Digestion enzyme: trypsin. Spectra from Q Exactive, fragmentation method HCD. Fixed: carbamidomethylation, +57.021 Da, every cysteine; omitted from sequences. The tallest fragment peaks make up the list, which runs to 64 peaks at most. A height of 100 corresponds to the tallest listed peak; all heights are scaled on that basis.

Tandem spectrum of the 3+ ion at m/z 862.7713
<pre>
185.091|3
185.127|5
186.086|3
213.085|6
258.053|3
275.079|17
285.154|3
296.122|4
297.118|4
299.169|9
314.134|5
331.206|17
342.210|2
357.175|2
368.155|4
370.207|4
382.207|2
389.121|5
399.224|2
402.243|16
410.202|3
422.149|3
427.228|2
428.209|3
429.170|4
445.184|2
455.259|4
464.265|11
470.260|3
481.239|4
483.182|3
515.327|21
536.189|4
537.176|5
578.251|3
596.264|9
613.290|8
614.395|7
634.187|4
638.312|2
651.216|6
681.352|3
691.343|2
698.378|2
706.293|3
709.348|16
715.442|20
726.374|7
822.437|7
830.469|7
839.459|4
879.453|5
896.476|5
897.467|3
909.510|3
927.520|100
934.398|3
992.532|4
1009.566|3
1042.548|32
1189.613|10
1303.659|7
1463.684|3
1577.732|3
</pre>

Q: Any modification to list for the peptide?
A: Modifications to report: none.

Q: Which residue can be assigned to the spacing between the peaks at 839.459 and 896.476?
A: Gap: 57.017 | Match: glycine (G) | Residue mass: 57.021

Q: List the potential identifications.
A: LANAGADIIGINCNFDPDTVLAGVR
ID confidence: firm

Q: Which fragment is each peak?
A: {"185.09": "internal-DP-CO", "185.13": "b2", "186.09": "internal-AN", "213.09": "internal-DP", "275.08": "internal-NC", "285.15": "internal-GIN", "296.12": "internal-PDT-H2O", "299.17": "b3", "314.13": "internal-PDT", "331.21": "y3", "342.21": "a4", "357.18": "internal-GADI", "370.21": "b4", "389.12": "internal-NCN", "399.22": "internal-DIIG", "402.24": "y4", "410.20": "b5-NH3", "422.15": "internal-CNF", "427.23": "b5", "445.18": "internal-GINC", "455.26": "y9-H2O^2+", "464.27": "y9^2+", "481.24": "b6-NH3", "515.33": "y5", "536.19": "internal-NCNF", "537.18": "internal-CNFD", "596.26": "b7-NH3", "613.29": "b7", "614.40": "y6", "698.38": "a8", "709.35": "b8-NH3", "715.44": "y7", "726.37": "b8", "822.44": "b9-NH3", "830.47": "y8", "839.46": "b9", "879.45": "b10-NH3", "896.48": "b10", "909.51": "y9-H2O", "927.52": "y9", "992.53": "b11-NH3", "1009.57": "b11", "1042.55": "y10", "1189.61": "y11", "1303.66": "y12", "1463.68": "y13", "1577.73": "y14"}

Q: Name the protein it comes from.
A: Hcy-binding domain-containing protein (TRIADDRAFT_63717, B3RR63, Trichoplax adhaerens), residues 195 to 219.

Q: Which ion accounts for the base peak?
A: m/z 927.520 is assigned as y9, that is, the last 9 residues (PDTVLAGVR), charge 1+.